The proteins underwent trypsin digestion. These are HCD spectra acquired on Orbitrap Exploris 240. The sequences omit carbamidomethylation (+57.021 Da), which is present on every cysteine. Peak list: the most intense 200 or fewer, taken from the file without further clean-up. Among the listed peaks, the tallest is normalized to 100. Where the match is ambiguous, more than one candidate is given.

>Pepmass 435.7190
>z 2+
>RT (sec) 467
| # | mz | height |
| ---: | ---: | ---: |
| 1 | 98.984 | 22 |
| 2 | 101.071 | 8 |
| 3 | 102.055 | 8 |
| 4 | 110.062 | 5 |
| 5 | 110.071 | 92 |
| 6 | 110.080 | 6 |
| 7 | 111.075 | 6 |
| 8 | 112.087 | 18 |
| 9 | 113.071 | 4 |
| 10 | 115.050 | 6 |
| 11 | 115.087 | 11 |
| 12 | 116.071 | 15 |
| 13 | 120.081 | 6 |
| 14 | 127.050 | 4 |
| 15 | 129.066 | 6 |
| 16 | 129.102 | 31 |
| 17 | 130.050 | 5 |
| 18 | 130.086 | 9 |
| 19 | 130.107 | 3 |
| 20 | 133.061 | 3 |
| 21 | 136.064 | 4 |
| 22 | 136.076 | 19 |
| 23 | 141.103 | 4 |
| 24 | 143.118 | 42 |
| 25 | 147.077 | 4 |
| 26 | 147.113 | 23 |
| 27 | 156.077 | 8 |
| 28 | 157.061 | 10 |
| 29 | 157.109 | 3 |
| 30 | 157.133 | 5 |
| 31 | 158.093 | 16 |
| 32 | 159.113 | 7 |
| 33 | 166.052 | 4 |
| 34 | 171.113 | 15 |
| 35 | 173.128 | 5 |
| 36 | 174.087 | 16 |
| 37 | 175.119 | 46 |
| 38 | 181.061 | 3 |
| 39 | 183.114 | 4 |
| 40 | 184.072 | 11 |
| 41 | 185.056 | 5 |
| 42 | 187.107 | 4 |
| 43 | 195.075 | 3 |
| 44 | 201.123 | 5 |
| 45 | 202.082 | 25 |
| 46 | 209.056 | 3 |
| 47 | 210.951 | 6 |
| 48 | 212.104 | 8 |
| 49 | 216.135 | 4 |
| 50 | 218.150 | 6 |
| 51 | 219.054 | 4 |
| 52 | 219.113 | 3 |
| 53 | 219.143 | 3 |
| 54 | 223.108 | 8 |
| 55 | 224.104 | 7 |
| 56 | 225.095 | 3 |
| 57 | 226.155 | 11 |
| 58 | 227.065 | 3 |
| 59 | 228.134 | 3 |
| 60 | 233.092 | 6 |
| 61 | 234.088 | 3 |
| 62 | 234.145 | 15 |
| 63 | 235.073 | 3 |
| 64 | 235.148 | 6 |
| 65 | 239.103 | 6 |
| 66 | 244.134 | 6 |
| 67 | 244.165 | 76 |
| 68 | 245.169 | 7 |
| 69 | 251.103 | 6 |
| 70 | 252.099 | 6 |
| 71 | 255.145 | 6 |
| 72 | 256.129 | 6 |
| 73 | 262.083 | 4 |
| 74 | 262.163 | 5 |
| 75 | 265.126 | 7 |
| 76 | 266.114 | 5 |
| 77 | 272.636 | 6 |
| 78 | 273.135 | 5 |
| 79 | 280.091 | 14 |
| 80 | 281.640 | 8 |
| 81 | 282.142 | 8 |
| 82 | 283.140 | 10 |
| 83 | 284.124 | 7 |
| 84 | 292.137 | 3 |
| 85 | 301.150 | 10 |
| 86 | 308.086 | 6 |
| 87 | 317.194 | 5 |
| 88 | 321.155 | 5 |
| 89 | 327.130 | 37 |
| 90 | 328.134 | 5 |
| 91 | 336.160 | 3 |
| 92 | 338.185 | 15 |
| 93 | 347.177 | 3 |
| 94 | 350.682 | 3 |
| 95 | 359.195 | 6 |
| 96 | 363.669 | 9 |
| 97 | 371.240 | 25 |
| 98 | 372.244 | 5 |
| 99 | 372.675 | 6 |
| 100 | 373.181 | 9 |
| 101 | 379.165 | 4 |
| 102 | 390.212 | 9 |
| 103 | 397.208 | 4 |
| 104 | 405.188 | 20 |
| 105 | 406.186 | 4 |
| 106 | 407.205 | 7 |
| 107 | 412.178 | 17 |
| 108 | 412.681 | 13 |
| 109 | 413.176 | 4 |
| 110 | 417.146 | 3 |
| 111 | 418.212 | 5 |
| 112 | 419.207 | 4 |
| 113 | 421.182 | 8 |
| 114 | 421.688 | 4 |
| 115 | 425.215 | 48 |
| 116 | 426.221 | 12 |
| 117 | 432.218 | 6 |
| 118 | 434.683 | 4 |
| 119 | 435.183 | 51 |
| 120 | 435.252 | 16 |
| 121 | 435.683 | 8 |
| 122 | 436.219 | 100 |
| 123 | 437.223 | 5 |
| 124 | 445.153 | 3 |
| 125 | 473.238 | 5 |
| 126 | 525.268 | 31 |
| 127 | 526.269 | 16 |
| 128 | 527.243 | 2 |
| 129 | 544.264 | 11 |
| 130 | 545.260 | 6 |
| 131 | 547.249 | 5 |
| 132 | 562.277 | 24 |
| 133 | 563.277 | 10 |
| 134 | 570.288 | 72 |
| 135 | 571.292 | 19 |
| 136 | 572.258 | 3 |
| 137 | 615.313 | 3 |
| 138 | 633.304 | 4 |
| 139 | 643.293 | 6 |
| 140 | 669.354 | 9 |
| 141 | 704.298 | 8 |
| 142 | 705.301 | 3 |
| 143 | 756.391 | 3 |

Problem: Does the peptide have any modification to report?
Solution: No, none.

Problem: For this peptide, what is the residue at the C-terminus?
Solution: That is lysine (K).

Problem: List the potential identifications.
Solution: NSVPNDPK (prob. 0.99)

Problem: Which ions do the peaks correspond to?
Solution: 129.102 (y(1)-H2O+) | 130.086 (y(1)-NH3+) | 130.107 (y(1)-H2O+ 13C) | 147.113 (y(1)+) | 174.087 (a(2)+) | 184.072 (b(2)-H2O+) | 185.056 (b(2)-NH3+) | 202.082 (b(2)+) | 226.155 (y(2)-H2O+) | 244.165 (y(2)+) | 245.169 (y(2)+ 13C) | 283.140 (b(3)-H2O+) | 284.124 (b(3)-NH3+) | 301.150 (b(3)+) | 327.130 (int(PND)) | 328.134 (int(PND) 13C) | 359.195 (y(3)+) | 473.238 (y(4)+) | 570.288 (y(5)+) | 571.292 (y(5)+ 13C) | 669.354 (y(6)+) | 756.391 (y(7)+)

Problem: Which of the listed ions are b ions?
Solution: b2 and b3.

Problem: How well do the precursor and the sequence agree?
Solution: -1.0 ppm, based on a calculated m/z of 435.7194.

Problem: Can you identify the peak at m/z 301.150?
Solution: At m/z 301.150: b(3)+, corresponding to the first 3 residues (NSV), charge 1+.

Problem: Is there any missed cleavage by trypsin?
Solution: Zero missed sites.